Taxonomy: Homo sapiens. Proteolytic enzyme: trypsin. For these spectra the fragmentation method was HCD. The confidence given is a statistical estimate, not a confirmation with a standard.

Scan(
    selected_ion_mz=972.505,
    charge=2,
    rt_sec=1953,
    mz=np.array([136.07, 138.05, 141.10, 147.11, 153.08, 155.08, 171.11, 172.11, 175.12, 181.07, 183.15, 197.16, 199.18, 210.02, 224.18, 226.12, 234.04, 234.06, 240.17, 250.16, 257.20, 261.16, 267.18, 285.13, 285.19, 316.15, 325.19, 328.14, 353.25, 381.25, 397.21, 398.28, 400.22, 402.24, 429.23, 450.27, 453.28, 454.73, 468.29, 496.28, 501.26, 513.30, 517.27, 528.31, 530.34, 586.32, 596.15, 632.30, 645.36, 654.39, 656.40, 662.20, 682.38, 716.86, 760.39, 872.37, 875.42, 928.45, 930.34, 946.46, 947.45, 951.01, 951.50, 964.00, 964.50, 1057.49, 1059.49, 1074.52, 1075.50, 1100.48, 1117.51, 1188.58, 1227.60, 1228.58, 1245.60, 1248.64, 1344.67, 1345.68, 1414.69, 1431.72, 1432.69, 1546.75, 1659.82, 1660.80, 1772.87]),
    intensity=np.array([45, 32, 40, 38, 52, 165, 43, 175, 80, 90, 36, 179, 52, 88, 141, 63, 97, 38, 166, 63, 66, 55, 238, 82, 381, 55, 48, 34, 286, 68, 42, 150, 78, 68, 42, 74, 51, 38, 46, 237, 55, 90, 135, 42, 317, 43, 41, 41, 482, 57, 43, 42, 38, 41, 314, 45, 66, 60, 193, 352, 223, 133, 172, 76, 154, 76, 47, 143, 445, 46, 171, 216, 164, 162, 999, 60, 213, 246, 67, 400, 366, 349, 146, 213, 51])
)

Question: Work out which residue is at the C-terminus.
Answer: Lysine, written K.

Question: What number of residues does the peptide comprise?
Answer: It contains 17 residues.

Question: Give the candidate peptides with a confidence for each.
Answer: [Carbamyl]-KILDSVGIEADDDRLNK (0.99)

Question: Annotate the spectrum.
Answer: 1245.60 (y11); 645.36 (y5); 1075.50 (y9); 1431.72 (y13); 285.19 (b2); 946.46 (y8); 1546.75 (y14); 530.34 (y4); 760.39 (y6); 1345.68 (y12 M+1); 267.18 (b2-H2O); 496.28 (b4-NH3); 1188.58 (y10); 1344.67 (y12); 172.11 (b1); 1227.60 (y11-H2O); 1228.58 (y11-NH3); 964.50 (prec-NH3++ M+1); 398.28 (b3); 1659.82 (y15); 513.30 (b4); 964.00 (prec-NH3++); 1057.49 (y9-H2O); 381.25 (b3-NH3); 1414.69 (b13); 875.42 (y7); 257.20 (a2); 928.45 (y8-H2O); 316.15 (int(LDS)); 261.16 (y2); 1772.87 (y16); 171.11 (int(GI)); 429.23 (int(ILDS)); 147.11 (y1); 682.38 (b6-NH3)

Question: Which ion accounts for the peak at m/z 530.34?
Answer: m/z 530.34 is labelled y4, which refers to the last 4 residues (RLNK), charge 1+.

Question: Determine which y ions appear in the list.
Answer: y1, y2, y4, y5, y6, y7, y8, y9, y10, y11, y12, y13, y14, y15 and y16.

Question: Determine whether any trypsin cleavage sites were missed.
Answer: The peptide has 2, after K1 and R14.

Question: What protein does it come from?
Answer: Large ribosomal subunit protein P2 (RPLP2, P05387), residues 25 to 41.